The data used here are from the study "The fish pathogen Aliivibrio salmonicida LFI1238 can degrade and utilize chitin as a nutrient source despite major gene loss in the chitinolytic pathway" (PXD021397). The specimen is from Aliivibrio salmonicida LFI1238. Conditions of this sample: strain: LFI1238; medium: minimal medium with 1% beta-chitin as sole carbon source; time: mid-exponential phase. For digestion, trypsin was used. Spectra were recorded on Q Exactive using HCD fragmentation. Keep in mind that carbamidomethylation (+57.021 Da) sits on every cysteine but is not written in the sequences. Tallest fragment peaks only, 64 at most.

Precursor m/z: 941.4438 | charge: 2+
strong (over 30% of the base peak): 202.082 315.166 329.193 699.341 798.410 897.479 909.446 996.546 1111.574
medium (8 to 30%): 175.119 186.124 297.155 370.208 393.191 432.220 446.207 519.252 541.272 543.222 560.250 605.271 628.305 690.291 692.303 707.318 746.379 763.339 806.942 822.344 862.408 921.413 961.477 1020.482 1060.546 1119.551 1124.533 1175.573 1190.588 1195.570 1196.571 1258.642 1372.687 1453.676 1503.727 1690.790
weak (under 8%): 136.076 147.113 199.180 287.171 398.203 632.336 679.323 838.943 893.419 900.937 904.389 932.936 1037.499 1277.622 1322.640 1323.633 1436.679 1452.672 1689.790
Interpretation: KGEMNFDVVVASPDAM(+15.99)R - 0.99
Modified residues: oxidation on M16; Formula: C79H128N22O27S2; Error: -1.6 ppm; Share of listed intensity explained: 79%; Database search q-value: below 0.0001; Source protein: Large ribosomal subunit protein uL1 (rplA, B6ENR6); Residues: 106-122; Taxon: Aliivibrio salmonicida
Annotated peaks:
- y1, 175.12
- y3, 393.19
- y5, 605.27
- y6, 692.30
- y7, 763.34
- y8, 862.41
- y9, 961.48
- y10, 1060.55
- y11, 1175.57
- y12, 1322.64
- y13, 1436.68
- b2, 186.12
- b3, 315.17
- b4, 446.21
- b5, 560.25
- b6, 707.32
- b7, 822.34
- b8, 921.41
- b9, 1020.48
- b10, 1119.55
- b11, 1190.59
- b12, 1277.62
- y3-CH4SO, 329.19
- y5-CH4SO, 541.27
- y6-CH4SO, 628.31
- y7-CH4SO, 699.34
- y8-CH4SO, 798.41
- y9-CH4SO, 897.48
- y10-CH4SO, 996.55
- y11-CH4SO, 1111.57
- y12-CH4SO, 1258.64
- y13-CH4SO, 1372.69
- y14-CH4SO, 1503.73
- y16-CH4SO, 1689.79
- b3-H2O, 297.16
- b5-NH3, 543.22
- b6-NH3, 690.29
- b8-NH3, 904.39
- b13-NH3^2, 679.32
- a3, 287.17
- a8, 893.42
- parent-CH4SO^2, 909.45
- parent-NH3^2, 932.94
- y16-CH4SO 13C, 1690.79
Apparently also in the isolation window: SNLIEQASYQNLSGGGGGK, 2+, precursor 940.46. Ions: y1 147.11, b2 202.08, y6 432.22, y7 519.25, y8 632.34, y9 746.38, y11 1037.50, y12 1124.53, y13 1195.57, y14 1323.63, y15 1452.67